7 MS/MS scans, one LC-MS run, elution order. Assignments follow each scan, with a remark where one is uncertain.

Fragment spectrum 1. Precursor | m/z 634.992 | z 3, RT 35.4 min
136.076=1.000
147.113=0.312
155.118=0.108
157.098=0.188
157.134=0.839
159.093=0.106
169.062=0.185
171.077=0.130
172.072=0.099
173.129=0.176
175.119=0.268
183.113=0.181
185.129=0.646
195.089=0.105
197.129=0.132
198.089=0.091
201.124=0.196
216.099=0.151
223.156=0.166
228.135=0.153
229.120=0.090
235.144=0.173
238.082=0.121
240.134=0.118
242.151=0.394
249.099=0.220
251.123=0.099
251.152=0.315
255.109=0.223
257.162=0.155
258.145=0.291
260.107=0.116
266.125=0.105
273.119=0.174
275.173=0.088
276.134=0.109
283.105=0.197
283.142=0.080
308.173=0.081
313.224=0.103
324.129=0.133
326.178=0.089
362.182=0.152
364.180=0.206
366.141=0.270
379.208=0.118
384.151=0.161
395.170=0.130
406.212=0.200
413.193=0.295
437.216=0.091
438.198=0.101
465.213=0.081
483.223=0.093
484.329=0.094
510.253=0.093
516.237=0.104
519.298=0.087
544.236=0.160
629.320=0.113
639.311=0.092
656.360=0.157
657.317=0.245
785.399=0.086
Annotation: y1 +K at 147.113; y2 +Q at 275.173; y3 +M at 406.212; y4 +L at 519.298; y5 +H at 656.360; b2 +LA at 185.129; b3 +G at 242.151; y2-H2O at 257.162; y2-NH3 at 258.145; a2 at 157.134; prec-NH3(3+) at 629.320; int. AGV at 228.135; int. GNT-H2O at 255.109; int. GNT at 273.119; int. QHL at 379.208; int. FQH at 413.193; int. QHLM at 510.253; int. MFQH at 544.236
Proposed sequence: LAGVEGNTVMFQHLMQK
Confidence: highly likely, 90%
Monoisotopic mass: 1901.9492 Da | Measured neutral mass: 1901.954 Da

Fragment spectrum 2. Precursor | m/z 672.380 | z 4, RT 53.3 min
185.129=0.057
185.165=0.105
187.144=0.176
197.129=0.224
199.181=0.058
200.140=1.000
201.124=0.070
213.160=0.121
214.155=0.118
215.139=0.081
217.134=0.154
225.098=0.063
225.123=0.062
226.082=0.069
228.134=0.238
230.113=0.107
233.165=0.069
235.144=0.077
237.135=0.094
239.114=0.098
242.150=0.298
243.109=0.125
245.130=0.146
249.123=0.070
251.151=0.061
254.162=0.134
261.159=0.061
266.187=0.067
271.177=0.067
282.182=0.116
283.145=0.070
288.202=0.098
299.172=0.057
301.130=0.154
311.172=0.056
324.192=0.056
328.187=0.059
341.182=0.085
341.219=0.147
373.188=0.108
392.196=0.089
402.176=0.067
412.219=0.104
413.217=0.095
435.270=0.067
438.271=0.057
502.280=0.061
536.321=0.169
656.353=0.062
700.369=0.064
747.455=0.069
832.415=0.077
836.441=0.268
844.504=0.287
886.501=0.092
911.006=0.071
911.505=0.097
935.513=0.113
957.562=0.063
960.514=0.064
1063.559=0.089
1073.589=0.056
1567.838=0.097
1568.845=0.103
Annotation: y2 +LR at 288.202; y3 +F at 435.270; y4 +T at 536.321; y6 +YH at 836.441; y7 +V at 935.513; y8 +Q at 1063.559; y12 at 1567.838; y14(2+) +PR at 911.006; b2 +NL at 228.134; b3 +L at 341.219; y2-NH3 at 271.177; y5-NH3 at 656.353; y5-H2O(2+) at 328.187; b3-NH3 at 324.192; a2 at 200.140; int. GLQ at 299.172; int. PFF at 392.196; int. YHT at 402.176; int. GLQN at 413.217; y14(2+)+i at 911.505; y12+i at 1568.845
Proposed sequence: NLLGLQNIPRPFFLQVYHTFLR
Confidence: highly likely, 90%
Monoisotopic mass: 2685.4907 Da | Measured neutral mass: 2685.491 Da

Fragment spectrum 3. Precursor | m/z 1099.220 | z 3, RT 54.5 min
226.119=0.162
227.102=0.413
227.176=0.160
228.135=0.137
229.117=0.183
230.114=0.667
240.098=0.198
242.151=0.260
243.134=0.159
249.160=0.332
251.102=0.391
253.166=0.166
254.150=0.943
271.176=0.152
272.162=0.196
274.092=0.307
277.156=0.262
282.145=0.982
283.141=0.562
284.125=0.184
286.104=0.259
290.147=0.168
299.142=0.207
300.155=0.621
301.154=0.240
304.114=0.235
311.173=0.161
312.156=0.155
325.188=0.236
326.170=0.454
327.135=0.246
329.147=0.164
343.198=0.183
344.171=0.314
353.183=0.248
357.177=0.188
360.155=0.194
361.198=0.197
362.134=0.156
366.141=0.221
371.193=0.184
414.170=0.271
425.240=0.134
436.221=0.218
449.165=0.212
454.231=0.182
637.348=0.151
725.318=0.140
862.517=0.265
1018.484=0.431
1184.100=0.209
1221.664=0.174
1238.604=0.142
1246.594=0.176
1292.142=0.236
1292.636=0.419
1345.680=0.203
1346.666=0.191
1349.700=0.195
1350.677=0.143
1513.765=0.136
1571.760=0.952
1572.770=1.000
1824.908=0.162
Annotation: y2 +WR at 361.198; y4 +YL at 637.348; y7 +SYM at 1018.484; y9 +VE at 1246.594; y12 +PEV at 1571.760; y18(2+) at 1184.100; y20(2+) +SE at 1292.142; b3 +EAV at 300.155; b4 +A at 371.193; y2-NH3 at 344.171; b3-H2O at 282.145; b4-H2O at 353.183; b5-H2O at 454.231; a3 at 272.162; a4 at 343.198; int. AVA at 242.151; int. SES-H2O at 286.104; int. SES at 304.114; int. PEV at 326.170; int. SYY at 414.170; int. PEVV at 425.240; y20(2+)+i at 1292.636; y12+i at 1572.770
Proposed sequence: EAVATQLSESYYILRPEVVESYMYLWR
Confidence: highly likely, 90%
Monoisotopic mass: 3294.6271 Da | Measured neutral mass: 3294.638 Da

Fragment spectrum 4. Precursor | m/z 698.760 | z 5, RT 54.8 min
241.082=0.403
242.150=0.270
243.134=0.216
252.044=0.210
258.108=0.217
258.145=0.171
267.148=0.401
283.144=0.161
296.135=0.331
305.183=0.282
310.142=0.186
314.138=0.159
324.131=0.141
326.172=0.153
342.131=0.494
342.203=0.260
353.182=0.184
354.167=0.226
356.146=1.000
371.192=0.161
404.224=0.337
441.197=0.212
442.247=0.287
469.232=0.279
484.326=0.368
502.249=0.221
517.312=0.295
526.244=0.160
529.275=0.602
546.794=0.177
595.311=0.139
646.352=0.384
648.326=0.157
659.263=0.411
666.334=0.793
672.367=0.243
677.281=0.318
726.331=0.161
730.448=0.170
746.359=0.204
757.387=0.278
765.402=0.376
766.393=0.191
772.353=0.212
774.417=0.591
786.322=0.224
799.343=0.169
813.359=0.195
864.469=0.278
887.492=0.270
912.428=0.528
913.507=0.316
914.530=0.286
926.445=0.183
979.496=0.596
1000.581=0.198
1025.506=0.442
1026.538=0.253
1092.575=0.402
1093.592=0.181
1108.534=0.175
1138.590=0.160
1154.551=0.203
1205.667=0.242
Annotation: y3 +ASK at 305.183; y4 +H at 442.247; y5 +S at 529.275; y6 +H at 666.334; y7 +V at 765.402; y8 +V at 864.469; y9 +D at 979.496; y10 +L at 1092.575; y10(2+) at 546.794; y11 +L at 1205.667; b6 at 677.281; y6-H2O at 648.326; b6-H2O at 659.263; b7-H2O at 772.353; int. AHS at 296.135; int. ELV at 342.203; int. ELQ-H2O at 353.182; int. PEE at 356.146; int. ELQ at 371.192; int. PEEL at 469.232; int. PEELQE at 726.331
Proposed sequence: YGTPEELQELVDTAHSMGIIVLLDVVHSHASK selected as M+1
Confidence: more likely than not, 65%
Runners-up: YGTPEELQ[Deamidated]ELVDTAHSMGIIVLLDVVHSHASK [less likely, 25%]
Deamidation and a 13C precursor both add about 1 Da.
Measured neutral mass: 3488.764 Da (M+1 peak)

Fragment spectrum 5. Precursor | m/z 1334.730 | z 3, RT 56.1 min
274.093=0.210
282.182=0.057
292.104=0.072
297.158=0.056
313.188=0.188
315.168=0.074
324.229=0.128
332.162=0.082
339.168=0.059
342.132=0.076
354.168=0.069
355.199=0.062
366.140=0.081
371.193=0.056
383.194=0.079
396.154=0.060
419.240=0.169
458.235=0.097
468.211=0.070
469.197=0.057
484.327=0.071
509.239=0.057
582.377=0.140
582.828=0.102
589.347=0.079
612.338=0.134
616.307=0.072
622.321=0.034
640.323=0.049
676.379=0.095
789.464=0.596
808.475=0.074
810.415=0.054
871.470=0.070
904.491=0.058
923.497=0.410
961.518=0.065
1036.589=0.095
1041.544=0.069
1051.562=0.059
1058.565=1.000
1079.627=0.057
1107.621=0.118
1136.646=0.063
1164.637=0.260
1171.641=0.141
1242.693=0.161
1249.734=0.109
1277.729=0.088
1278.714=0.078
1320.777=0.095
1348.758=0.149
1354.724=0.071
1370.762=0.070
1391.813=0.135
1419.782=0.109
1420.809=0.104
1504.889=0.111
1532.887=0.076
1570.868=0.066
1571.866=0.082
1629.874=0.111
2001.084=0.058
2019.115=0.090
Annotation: y3 +FPR at 419.240; y5 +GL at 589.347; y6 +S at 676.379; y7 +L at 789.464; y8 +D at 904.491; y9 +G at 961.518; y10 +P at 1058.565; y11 +L at 1171.641; y12 +A at 1242.693; y13 +Q at 1370.762; y15 +SL at 1570.868; b3 +IAQ at 313.188; b5 +LR at 582.377; b7 +PE at 808.475; b8 +D at 923.497; b9 +L at 1036.589; b10 +A at 1107.621; b11 +G at 1164.637; b11(2+) at 582.828; b12 +L at 1277.729; b13 +A at 1348.758; b14 +A at 1419.782; b15 +L at 1532.887; y10-NH3 at 1041.544; b19-NH3 at 2001.084; a10 at 1079.627; a11 at 1136.646; a12 at 1249.734; a13 at 1320.777; a14 at 1391.813; a15 at 1504.889; int. ALP at 282.182; int. SNL-H2O at 297.158; int. SNL at 315.168; int. PED at 342.132; int. LQE at 371.193; int. LPGD at 383.194; y15+i at 1571.866
Proposed sequence: IAQLRPEDLAGLAALQELDVSNLSLQALPGDLSGLFPR selected as M+1
Confidence: about even, 55%
Runners-up: IAQLRPEDLAGLAALQ[Deamidated]ELDVSNLSLQALPGDLSGLFPR [less likely, 20%]; IAQLRPEDLAGLAALQELDVSN[Deamidated]LSLQALPGDLSGLFPR [less likely, 15%]
Measured neutral mass: 4001.168 Da (M+1 peak)

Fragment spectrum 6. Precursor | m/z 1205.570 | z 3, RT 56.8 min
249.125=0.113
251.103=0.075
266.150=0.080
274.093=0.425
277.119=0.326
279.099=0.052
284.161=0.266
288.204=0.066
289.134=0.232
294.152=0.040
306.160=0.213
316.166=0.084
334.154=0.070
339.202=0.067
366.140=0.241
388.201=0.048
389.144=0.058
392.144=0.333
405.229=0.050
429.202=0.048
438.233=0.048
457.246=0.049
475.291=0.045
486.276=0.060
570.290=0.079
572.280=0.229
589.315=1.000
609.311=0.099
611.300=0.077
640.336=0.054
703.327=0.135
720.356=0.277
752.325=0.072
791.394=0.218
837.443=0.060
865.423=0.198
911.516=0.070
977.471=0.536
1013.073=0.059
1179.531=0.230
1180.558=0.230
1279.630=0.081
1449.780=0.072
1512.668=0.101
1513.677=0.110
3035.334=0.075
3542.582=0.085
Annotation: y2 +MR at 306.160; y3 +V at 405.229; y5 +PS at 589.315; y6 +M at 720.356; y7 +A at 791.394; y8 +W at 977.471; y10 +SD at 1179.531; y12 +WF at 1512.668; b4 at 457.246; b8 at 865.423; b11 +PFA at 1180.558; b12 +V at 1279.630; b12(2+) at 640.336; b26(2+) at 1513.677; y2-NH3 at 289.134; y3-NH3 at 388.201; y5-NH3 at 572.280; y6-NH3 at 703.327; int. FE-CO at 249.125; int. DY-CO at 251.103; int. PSV-H2O at 266.150; int. FE at 277.119; int. DY at 279.099; int. PSV at 284.161; int. PFA at 316.166; int. WF at 334.154; int. SDW at 389.144; int. FED at 392.144; int. PFAVA at 486.276
Proposed sequence: LTQNDVGHPFAVAVFEDYVWFSDWAMPSVMR
Confidence: highly likely, 90%
Monoisotopic mass: 3613.6799 Da | Measured neutral mass: 3613.688 Da

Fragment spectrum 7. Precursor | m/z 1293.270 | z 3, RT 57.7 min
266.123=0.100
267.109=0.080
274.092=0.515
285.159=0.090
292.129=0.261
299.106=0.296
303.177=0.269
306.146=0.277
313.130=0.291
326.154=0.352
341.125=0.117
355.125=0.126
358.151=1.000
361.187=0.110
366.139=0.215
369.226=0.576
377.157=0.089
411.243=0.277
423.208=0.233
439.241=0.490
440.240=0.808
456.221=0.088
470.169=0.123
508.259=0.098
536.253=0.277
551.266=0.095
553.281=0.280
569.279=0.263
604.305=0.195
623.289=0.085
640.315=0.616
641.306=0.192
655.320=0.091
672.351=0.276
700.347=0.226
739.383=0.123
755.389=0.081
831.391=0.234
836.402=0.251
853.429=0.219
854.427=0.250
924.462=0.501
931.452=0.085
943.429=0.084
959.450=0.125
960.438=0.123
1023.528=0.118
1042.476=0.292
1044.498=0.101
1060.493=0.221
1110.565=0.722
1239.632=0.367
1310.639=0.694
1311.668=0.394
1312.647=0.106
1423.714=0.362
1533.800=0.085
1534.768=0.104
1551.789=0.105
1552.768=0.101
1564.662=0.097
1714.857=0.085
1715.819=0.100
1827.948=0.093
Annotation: y2 +QR at 303.177; y3 +H at 440.240; y4 +E at 569.279; y5 +A at 640.315; y6 +V at 739.383; y7 +N at 853.429; y8 +A at 924.462; y9 +V at 1023.528; y10 +S at 1110.565; y12 +AE at 1310.639; y13 +L at 1423.714; y14 +Q at 1551.789; y15 +Y at 1714.857; y16 +L at 1827.948; b3 +NGW at 358.151; y3-NH3 at 423.208; y4-H2O at 551.266; y5-NH3 at 623.289; y6-H2O(2+) at 361.187; y7-NH3 at 836.402; y14-H2O at 1533.800; y14-NH3 at 1534.768; b3-NH3 at 341.125; b4-NH3 at 470.169; int. HQ at 266.123; int. EH at 267.109; int. YQ at 292.129; int. PPM at 326.154; int. PPML at 439.241; int. PPMLN at 553.281; int. PPMLNF at 700.347; y7+i at 854.427
Proposed sequence: NGWEPPMLNFMGATMEQDLYQLAESVANVAEHQR selected as M+1
Confidence: highly likely, 90%
Monoisotopic mass: 3875.7706 Da | Measured neutral mass: 3876.788 Da (M+1 peak)

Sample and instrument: The specimen is from Homo sapiens. Urinary exosomes isolated from human urine; proteins digested, peptides fractionated for deep proteome analysis; ubiquitin-remnant (K-GG) peptides enriched by immunoprecipitation; LC-MS/MS on Q Exactive. Protease for the digest: trypsin. Precursor fragmentation: HCD.